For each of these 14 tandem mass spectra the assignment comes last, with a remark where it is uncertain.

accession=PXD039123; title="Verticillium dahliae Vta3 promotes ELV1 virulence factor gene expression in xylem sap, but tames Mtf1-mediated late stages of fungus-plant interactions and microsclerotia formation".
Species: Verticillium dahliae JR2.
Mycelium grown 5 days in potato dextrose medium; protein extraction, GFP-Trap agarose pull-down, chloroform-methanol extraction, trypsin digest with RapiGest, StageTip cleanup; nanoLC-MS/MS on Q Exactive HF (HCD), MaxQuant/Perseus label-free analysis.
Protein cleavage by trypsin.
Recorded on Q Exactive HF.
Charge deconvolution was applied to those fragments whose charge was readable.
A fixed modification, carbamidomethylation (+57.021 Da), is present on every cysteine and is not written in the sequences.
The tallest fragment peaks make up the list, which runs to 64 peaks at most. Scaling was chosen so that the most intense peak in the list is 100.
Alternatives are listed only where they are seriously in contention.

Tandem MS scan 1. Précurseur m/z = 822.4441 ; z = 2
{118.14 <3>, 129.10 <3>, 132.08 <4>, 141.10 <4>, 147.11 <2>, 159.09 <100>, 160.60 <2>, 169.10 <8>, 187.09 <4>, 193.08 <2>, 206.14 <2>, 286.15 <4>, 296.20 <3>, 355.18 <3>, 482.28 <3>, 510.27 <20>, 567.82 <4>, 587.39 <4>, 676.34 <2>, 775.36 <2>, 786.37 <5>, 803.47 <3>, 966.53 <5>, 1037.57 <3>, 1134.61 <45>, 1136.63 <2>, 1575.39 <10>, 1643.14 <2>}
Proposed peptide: (pyro)-QIVWPAYTDKQLAK
Conf.: highly likely, 90%
Alternative assignments: none close
Modifications: cyclisation to pyroglutamate on the N-terminus | Monoisotopic mass: 1642.8719 Da | Precursor error: +1.1 ppm | Intensity explained: 84% | Bonds covered: 6 of 13
Marked peaks: 159.09 (immonium W), 1134.61 (y10), 510.27 (b4), 169.10 (internal-PA), 966.53 (y8), 587.39 (y5), 141.10 (internal-PA-CO), 567.82 (y10 2+), 286.15 (internal-VW), 129.10 (y1-H2O), 482.28 (a4), 296.20 (a3), 803.47 (y7), 1037.57 (y9), 355.18 (internal-WPA), 147.11 (y1)

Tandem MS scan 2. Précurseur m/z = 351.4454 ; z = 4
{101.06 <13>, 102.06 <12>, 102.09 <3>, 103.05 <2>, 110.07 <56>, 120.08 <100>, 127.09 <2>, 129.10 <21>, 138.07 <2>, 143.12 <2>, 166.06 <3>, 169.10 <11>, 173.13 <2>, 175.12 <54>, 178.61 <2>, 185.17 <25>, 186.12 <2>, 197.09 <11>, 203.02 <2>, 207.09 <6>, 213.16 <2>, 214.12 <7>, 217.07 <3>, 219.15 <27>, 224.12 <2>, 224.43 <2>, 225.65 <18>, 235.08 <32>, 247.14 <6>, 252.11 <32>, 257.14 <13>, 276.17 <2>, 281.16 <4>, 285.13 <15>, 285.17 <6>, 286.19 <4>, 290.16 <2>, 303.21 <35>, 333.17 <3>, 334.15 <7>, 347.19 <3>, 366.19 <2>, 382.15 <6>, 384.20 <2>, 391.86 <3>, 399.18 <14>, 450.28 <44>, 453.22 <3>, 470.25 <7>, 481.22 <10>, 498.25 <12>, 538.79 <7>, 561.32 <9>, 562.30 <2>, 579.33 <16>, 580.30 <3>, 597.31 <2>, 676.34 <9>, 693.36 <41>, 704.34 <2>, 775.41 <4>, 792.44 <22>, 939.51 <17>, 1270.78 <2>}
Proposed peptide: LVNHFVNEFKR
Conf.: almost certain, 99%
Alternative assignments: none close
Modifications: none | Monoisotopic mass: 1401.7517 Da | Precursor error: +0.6 ppm | Intensity explained: 79% | Bonds covered: 9 of 10
Marked peaks: 120.08 (immonium F), 110.07 (immonium H), 175.12 (y1), 450.28 (y3), 693.36 (y5), 303.21 (y2), 252.11 (internal-NH), 219.15 (internal-FV-CO), 185.17 (a2), 792.44 (y6), 225.65 (y3 2+), 939.51 (y7), 579.33 (y4), 285.13 (internal-HF), 399.18 (internal-NHF), 257.14 (internal-HF-CO), 102.06 (immonium E), 498.25 (internal-VNHF), 676.34 (y5-NH3), 561.32 (y4-H2O), 538.79 (y8 2+), 214.12 (internal-VN), 470.25 (y7 2+), 247.14 (internal-FV), 281.16 (y4-H2O 2+), 286.19 (y2-NH3), 775.41 (y6-NH3), 347.19 (y5 2+), 224.12 (internal-NH-CO), 384.20 (internal-HFV), 562.30 (y4-NH3), 276.17 (internal-FK), 290.16 (y4 2+), 213.16 (b2), 186.12 (internal-VN-CO)

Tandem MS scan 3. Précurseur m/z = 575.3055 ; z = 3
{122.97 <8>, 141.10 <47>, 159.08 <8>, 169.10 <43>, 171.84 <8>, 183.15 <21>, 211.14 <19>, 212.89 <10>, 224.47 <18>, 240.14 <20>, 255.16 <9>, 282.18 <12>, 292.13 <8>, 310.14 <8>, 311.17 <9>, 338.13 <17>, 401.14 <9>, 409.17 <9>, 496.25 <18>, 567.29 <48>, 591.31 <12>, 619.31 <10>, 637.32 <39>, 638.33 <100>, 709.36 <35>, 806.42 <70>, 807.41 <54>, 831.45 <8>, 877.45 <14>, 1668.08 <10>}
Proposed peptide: EPEAPLPLAPAAASFSR
Conf.: highly likely, 90%
Alternative assignments: none close
Modifications: none | Monoisotopic mass: 1722.8941 Da | Precursor error: +0.3 ppm | Intensity explained: 77% | Bonds covered: 7 of 16
Marked peaks: 638.33 (y6), 806.42 (y8), 567.29 (y5), 141.10 (internal-AP-CO), 169.10 (internal-AP), 637.32 (b6), 709.36 (y7), 183.15 (internal-PL-CO), 240.14 (internal-APA), 211.14 (internal-PL), 496.25 (y4), 338.13 (b3-H2O), 877.45 (y9), 282.18 (internal-APL), 619.31 (b6-H2O), 409.17 (b4-H2O), 311.17 (internal-APAA), 159.08 (internal-AS)

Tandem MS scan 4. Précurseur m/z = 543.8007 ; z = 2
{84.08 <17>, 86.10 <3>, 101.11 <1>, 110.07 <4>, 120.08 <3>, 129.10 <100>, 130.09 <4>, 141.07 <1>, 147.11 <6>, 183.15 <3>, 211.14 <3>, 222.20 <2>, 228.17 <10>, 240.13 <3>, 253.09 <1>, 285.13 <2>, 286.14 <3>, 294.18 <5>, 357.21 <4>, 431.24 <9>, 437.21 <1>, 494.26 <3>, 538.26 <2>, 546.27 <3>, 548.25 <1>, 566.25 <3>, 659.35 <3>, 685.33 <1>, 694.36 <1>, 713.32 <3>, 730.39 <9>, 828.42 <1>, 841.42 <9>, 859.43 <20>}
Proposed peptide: VKEALDHFK
Conf.: almost certain, 99%
Alternative assignments: none close
Modifications: none | Monoisotopic mass: 1085.5869 Da | Precursor error: -0.1 ppm | Intensity explained: 89% | Bonds covered: 8 of 8
Marked peaks: 129.10 (y1-H2O), 859.43 (y7), 84.08 (immonium K-NH3), 228.17 (b2), 730.39 (y6), 431.24 (y3), 841.42 (y7-H2O), 147.11 (y1), 294.18 (y2), 110.07 (immonium H), 130.09 (y1-NH3), 357.21 (b3), 120.08 (immonium F), 659.35 (y5), 546.27 (y4), 86.10 (immonium L/I), 211.14 (b2-NH3), 494.26 (y8 2+), 437.21 (internal-ALDH), 101.11 (immonium K)

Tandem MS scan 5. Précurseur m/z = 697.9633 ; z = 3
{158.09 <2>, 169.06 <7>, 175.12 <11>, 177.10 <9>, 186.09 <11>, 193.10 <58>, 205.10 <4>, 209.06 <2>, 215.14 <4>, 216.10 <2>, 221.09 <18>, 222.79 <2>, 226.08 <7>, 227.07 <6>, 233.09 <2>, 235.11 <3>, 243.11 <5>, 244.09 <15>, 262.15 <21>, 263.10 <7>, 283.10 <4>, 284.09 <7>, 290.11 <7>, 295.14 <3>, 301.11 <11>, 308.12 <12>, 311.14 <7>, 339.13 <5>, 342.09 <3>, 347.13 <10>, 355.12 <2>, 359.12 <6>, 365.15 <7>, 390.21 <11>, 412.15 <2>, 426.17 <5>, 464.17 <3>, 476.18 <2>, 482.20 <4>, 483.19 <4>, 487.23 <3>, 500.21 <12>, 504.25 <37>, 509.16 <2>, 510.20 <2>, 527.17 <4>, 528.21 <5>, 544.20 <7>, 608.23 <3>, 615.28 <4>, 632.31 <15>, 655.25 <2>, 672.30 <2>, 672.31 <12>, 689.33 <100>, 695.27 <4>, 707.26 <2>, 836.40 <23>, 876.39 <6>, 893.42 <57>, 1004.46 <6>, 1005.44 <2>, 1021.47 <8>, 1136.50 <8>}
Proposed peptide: GYSGYGQDQDQGFGQNQSR
Conf.: almost certain, 99%
Alternative assignments: none close
Modifications: none | Monoisotopic mass: 2090.8678 Da | Precursor error: +0.1 ppm | Intensity explained: 82% | Bonds covered: 14 of 18
Marked peaks: 689.33 (y6), 193.10 (a2), 893.42 (y8), 504.25 (y4), 836.40 (y7), 262.15 (y2), 221.09 (b2), 632.31 (y5), 244.09 (internal-QD), 672.31 (y6-NH3), 500.21 (a5), 308.12 (b3), 186.09 (internal-GQ), 175.12 (y1), 390.21 (y3), 301.11 (internal-GQD), 347.13 (b4-H2O), 177.10 (internal-GF-CO), 1136.50 (y10), 1021.47 (y9), 365.15 (b4), 290.11 (b3-H2O), 1004.46 (y9-NH3), 359.12 (internal-DQD), 876.39 (y8-NH3), 528.21 (b5), 243.11 (internal-QN), 205.10 (internal-GF), 615.28 (y5-NH3), 487.23 (y4-NH3), 464.17 (internal-YGQD), 158.09 (y1-NH3), 216.10 (internal-QS), 510.20 (b5-H2O)

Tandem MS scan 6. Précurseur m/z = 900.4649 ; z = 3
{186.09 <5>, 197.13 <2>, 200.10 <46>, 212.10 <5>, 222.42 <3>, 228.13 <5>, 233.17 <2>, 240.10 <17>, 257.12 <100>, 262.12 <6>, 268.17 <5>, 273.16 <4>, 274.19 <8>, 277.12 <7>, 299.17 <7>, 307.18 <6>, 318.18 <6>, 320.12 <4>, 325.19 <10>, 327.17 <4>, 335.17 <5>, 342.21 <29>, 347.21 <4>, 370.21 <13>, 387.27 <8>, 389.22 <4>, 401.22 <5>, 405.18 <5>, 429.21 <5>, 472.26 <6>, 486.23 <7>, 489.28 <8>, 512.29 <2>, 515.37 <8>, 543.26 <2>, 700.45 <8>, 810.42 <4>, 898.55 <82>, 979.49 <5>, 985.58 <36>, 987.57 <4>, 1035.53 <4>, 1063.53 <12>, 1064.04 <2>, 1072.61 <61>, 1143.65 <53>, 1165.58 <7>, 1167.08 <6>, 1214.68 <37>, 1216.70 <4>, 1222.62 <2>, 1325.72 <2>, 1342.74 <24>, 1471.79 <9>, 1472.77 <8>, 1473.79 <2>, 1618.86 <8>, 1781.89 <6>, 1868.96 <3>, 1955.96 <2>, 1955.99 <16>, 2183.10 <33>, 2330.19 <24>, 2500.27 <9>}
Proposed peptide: AQGLFGGLSSYFEQAASSPTGQKIVR
Conf.: almost certain, 99%
Alternative assignments: none close
Modifications: none | Monoisotopic mass: 2698.3715 Da | Precursor error: +0.5 ppm | Intensity explained: 84% | Bonds covered: 20 of 25
Marked peaks: 257.12 (b3), 898.55 (y8), 1072.61 (y10), 1143.65 (y11), 200.10 (b2), 1214.68 (y12), 985.58 (y9), 2183.10 (y21), 342.21 (y6-NH3 2+), 2330.19 (y22), 1342.74 (y13), 240.10 (b3-NH3), 1955.99 (y18), 370.21 (b4), 1063.53 (y20 2+), 2500.27 (y24), 1471.79 (y14), 1618.86 (y15), 274.19 (y2), 387.27 (y3), 700.45 (y6), 515.37 (y4), 299.17 (internal-QGL), 277.12 (internal-FE), 1165.58 (y22 2+), 1781.89 (y16), 318.18 (internal-GLF), 262.12 (internal-FGG), 186.09 (internal-QG), 228.13 (internal-GGL), 405.18 (internal-FEQ), 1868.96 (y17), 1325.72 (y13-NH3)

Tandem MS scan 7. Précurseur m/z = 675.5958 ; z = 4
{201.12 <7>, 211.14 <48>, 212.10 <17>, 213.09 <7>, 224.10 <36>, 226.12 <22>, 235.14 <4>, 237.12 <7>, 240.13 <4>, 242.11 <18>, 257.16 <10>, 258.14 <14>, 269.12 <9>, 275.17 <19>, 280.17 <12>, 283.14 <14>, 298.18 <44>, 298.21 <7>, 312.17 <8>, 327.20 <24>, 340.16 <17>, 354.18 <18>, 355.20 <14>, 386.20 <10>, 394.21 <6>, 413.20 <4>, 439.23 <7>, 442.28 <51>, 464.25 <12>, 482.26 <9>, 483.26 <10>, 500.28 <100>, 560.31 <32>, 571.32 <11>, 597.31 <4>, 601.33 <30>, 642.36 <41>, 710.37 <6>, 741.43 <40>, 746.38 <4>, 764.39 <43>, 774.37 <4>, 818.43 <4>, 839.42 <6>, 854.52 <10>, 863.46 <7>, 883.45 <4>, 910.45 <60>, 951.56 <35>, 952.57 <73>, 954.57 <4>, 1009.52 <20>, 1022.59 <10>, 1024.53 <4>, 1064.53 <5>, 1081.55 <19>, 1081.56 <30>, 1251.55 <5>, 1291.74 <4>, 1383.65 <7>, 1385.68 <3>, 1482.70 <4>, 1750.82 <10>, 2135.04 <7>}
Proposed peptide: GSPIPISPSIDTWDRDVVYTPQQK
Conf.: highly likely, 90%
Alternative assignments: none close
Modifications: none | Monoisotopic mass: 2698.3602 Da | Precursor error: -2.3 ppm | Intensity explained: 44% | Bonds covered: 10 of 23
Marked peaks: 500.28 (y4), 910.45 (b17-NH3 2+), 298.18 (internal-SPI), 764.39 (y6), 224.10 (b3-H2O), 601.33 (y5), 327.20 (a4), 275.17 (y2), 242.11 (b3), 354.18 (internal-PQQ), 258.14 (y2-NH3), 355.20 (b4), 280.17 (internal-SPI-H2O), 483.26 (y4-NH3), 257.16 (y2-H2O), 386.20 (y3-NH3), 1750.82 (y14), 863.46 (y7), 2135.04 (y18), 413.20 (internal-PSID), 746.38 (y6-H2O), 1024.53 (y17 2+), 818.43 (b9-H2O)

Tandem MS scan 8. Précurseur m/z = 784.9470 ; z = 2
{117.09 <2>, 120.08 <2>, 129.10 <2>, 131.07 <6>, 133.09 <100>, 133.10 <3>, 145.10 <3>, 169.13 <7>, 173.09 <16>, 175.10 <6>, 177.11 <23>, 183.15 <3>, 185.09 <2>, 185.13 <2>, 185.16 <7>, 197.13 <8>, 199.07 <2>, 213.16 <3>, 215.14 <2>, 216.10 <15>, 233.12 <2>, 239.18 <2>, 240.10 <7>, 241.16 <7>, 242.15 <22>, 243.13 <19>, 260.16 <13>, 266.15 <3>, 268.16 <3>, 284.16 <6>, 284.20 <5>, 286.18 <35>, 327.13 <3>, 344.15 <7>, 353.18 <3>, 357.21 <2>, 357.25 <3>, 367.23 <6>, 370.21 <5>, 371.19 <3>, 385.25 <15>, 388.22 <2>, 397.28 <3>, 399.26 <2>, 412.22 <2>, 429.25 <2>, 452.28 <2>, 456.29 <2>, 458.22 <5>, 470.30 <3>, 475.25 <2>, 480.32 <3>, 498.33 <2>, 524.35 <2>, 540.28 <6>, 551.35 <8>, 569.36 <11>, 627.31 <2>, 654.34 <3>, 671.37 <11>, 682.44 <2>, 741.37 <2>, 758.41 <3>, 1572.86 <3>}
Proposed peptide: TALVLALESPVSQQL
Conf.: almost certain, 99%
Alternative assignments: none close
Modifications: none | Monoisotopic mass: 1567.8821 Da | Precursor error: -1.7 ppm | Intensity explained: 48% | Bonds covered: 10 of 14
Marked peaks: 286.18 (b3), 242.15 (y2-H2O), 243.13 (y2-NH3), 173.09 (b2), 385.25 (b4), 260.16 (y2), 569.36 (b6), 671.37 (y6), 551.35 (b6-H2O), 344.15 (internal-SQQ), 284.16 (internal-SPV), 540.28 (internal-PVSQQ), 367.23 (b4-H2O), 458.22 (y4-NH3), 284.20 (internal-ALV), 370.21 (y3-H2O), 145.10 (a2), 480.32 (b5-H2O), 268.16 (b3-H2O), 654.34 (y6-NH3), 371.19 (y3-NH3), 758.41 (y7), 397.28 (internal-ALVL), 266.15 (internal-SPV-H2O), 741.37 (y7-NH3), 412.22 (internal-PVSQ), 388.22 (y3), 498.33 (b5), 475.25 (y4)

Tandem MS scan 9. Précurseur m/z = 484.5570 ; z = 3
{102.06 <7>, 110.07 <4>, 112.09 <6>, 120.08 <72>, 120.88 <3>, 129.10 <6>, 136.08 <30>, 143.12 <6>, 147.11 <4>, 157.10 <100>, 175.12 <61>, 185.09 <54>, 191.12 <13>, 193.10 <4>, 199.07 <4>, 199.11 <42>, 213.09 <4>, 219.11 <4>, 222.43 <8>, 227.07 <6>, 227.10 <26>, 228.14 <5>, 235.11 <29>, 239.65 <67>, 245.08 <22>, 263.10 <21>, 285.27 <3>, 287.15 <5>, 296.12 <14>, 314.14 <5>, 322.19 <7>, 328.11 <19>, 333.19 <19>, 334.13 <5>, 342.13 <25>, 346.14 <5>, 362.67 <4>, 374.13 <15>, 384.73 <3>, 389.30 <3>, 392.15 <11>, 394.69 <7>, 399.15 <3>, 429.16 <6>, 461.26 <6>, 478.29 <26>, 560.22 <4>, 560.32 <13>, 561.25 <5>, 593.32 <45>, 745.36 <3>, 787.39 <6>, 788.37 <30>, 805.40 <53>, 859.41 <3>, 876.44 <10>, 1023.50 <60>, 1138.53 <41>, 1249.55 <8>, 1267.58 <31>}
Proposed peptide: SPEDFAPDDFRR
Conf.: almost certain, 99%
Alternative assignments: none close
Modifications: none | Monoisotopic mass: 1450.6477 Da | Precursor error: +1.0 ppm | Intensity explained: 87% | Bonds covered: 8 of 11
Marked peaks: 157.10 (a2), 120.08 (immonium F), 239.65 (y3 2+), 175.12 (y1), 1023.50 (y8), 185.09 (b2), 805.40 (y6), 593.32 (y4), 199.11 (internal-PE-CO), 1138.53 (y9), 1267.58 (y10), 788.37 (y6-NH3), 235.11 (internal-DF-CO), 478.29 (y3), 227.10 (internal-PE), 342.13 (internal-PED), 245.08 (internal-ED), 263.10 (internal-DF), 328.11 (internal-PDD), 374.13 (internal-EDF-H2O), 296.12 (b3-H2O), 191.12 (internal-FA-CO), 392.15 (internal-EDF), 876.44 (y7), 1249.55 (y10-H2O), 102.06 (immonium E), 394.69 (y6-NH3 2+), 787.39 (y6-H2O), 112.09 (immonium R-NH3), 227.07 (internal-ED-H2O), 461.26 (y3-NH3), 429.16 (b4), 314.14 (b3), 561.25 (y9-NH3 2+), 213.09 (internal-PD), 219.11 (internal-FA), 859.41 (y7-NH3), 399.15 (internal-APDD)

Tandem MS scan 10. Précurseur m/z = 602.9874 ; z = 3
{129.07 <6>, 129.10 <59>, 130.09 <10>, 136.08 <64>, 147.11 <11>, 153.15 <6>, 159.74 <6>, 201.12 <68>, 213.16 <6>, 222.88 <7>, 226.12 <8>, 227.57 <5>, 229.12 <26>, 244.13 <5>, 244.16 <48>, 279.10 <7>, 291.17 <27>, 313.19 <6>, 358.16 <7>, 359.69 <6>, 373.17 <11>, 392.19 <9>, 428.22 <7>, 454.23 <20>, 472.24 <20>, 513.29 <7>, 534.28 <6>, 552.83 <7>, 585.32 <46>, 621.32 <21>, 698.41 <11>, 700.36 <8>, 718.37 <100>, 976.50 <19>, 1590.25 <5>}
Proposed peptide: (ac)-SDKVILYDLPSKDSGK
Conf.: almost certain, 99%
Alternative assignments: none close
Modifications: acetylation on the N-terminus | Monoisotopic mass: 1805.9411 Da | Precursor error: -0.4 ppm | Intensity explained: 82% | Bonds covered: 10 of 15
Marked peaks: 718.37 (y7), 201.12 (internal-DL-CO), 136.08 (immonium Y), 129.10 (y1-H2O), 585.32 (b5), 291.17 (y3), 229.12 (internal-DL), 621.32 (y6), 472.24 (b4), 454.23 (b4-H2O), 976.50 (b8), 698.41 (b6), 373.17 (b3), 147.11 (y1), 130.09 (y1-NH3), 700.36 (y7-H2O), 279.10 (internal-YD), 428.22 (internal-PSKD), 313.19 (internal-PSK), 213.16 (internal-VI), 359.69 (y7 2+), 534.28 (y5)

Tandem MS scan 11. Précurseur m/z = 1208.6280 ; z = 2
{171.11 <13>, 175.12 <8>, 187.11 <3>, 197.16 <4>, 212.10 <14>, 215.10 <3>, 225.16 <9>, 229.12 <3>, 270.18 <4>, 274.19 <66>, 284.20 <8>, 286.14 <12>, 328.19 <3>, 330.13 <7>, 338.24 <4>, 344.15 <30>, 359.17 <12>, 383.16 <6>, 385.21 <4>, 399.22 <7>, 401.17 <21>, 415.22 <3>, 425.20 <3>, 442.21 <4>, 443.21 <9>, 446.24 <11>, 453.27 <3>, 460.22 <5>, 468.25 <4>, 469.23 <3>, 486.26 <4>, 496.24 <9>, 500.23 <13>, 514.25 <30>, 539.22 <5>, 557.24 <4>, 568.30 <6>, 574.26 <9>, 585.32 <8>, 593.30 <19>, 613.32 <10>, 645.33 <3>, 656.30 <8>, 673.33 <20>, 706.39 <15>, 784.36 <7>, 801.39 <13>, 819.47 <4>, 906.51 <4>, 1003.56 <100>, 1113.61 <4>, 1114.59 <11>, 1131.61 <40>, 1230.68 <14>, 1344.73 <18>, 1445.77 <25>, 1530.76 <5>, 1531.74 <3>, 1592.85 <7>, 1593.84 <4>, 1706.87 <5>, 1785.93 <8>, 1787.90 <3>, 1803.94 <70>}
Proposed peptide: AVLDDVPNFTNVQPSLLFGDVR
Conf.: almost certain, 99%
Alternative assignments: none close
Modifications: none | Monoisotopic mass: 2415.2434 Da | Precursor error: -0.8 ppm | Intensity explained: 80% | Bonds covered: 18 of 21
Marked peaks: 1003.56 (y9), 1803.94 (y16), 274.19 (y2), 1131.61 (y10), 514.25 (b5), 344.15 (internal-LDD), 1445.77 (y13), 673.33 (internal-PNFTNV), 593.30 (y5), 1344.73 (y12), 706.39 (y6), 1230.68 (y11), 212.10 (internal-PN), 171.11 (b2), 359.17 (internal-PNF), 1114.59 (y10-NH3), 446.24 (y4), 613.32 (b6), 496.24 (b5-H2O), 443.21 (internal-VLDD), 574.26 (internal-PNFTN), 175.12 (y1), 284.20 (b3), 585.32 (a6), 1785.93 (y16-H2O), 330.13 (internal-DDV), 1592.85 (y14), 399.22 (b4), 460.22 (internal-PNFT), 486.26 (a5), 1113.61 (y10-H2O), 906.51 (y8), 819.47 (y7), 229.12 (internal-LD), 328.19 (internal-VLD), 187.11 (internal-DV-CO), 215.10 (internal-DV)

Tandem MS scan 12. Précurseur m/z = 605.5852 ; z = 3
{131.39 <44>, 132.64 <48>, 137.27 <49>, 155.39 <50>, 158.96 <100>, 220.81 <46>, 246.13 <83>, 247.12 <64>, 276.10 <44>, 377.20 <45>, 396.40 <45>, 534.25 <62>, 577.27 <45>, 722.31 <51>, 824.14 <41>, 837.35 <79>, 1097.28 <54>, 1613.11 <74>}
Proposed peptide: CLKECDATDSTCQAR
Conf.: about even, 60%
Alternative assignments: none close
Marked peaks: 246.13 (a2), 837.35 (y7), 534.25 (y4), 722.31 (y6)

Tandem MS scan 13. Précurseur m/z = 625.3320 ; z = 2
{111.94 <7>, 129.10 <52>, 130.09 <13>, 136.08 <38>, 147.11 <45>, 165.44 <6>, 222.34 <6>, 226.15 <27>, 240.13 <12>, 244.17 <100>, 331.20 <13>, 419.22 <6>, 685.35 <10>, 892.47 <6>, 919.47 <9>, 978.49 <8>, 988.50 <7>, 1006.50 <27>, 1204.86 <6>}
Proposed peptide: NRAELTYASPK
Conf.: highly likely, 90%
Alternative assignments: none close
Modifications: none | Monoisotopic mass: 1248.6463 Da | Precursor error: +2.6 ppm | Intensity explained: 85% | Bonds covered: 4 of 10
Marked peaks: 244.17 (y2), 129.10 (y1-H2O), 147.11 (y1), 136.08 (immonium Y), 226.15 (y2-H2O), 1006.50 (b9), 331.20 (y3), 130.09 (y1-NH3), 685.35 (b6), 919.47 (b8), 988.50 (b9-H2O)

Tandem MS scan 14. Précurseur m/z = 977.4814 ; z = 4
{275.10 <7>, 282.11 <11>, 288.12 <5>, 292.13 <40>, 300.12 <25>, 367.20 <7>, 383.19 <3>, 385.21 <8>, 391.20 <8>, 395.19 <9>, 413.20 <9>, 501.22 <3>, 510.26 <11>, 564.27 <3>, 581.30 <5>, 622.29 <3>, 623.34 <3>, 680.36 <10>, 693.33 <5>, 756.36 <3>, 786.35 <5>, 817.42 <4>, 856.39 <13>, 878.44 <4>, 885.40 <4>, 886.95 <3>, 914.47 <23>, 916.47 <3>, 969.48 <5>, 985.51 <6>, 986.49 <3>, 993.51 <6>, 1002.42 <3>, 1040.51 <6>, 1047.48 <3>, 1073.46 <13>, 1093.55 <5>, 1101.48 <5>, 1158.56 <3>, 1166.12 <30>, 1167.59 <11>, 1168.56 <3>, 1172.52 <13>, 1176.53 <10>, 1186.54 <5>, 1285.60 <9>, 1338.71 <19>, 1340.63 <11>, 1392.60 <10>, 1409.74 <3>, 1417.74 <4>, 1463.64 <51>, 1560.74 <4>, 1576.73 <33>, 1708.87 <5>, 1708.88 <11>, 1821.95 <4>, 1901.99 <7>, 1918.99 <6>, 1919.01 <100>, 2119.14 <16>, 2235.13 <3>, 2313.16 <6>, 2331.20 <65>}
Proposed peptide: YQVGFDSHLESEAIPDSLPIGQNAPQKAPHGLYAEK
Conf.: highly likely, 90%
Alternative assignments: none close
Modifications: none | Monoisotopic mass: 3905.9224 Da | Precursor error: -6.6 ppm | Intensity explained: 73% | Bonds covered: 19 of 35
Marked peaks: 1919.01 (y18), 2331.20 (y22), 1463.64 (b13), 292.13 (b2), 1576.73 (b14), 1166.12 (y22 2+), 300.12 (internal-PDS), 914.47 (y8), 1338.71 (y12), 2119.14 (y20), 282.11 (internal-PDS-H2O), 510.26 (y4), 1708.88 (y16), 1392.60 (b12), 1176.53 (b10), 680.36 (y6), 413.20 (internal-IPDS), 391.20 (b3), 275.10 (b2-NH3), 1901.99 (y18-NH3), 2313.16 (y22-H2O), 985.51 (y9), 581.30 (internal-PIGQNA), 288.12 (internal-SEA), 817.42 (y7), 1821.95 (y17), 1409.74 (y13), 1047.48 (b9), 623.34 (y5)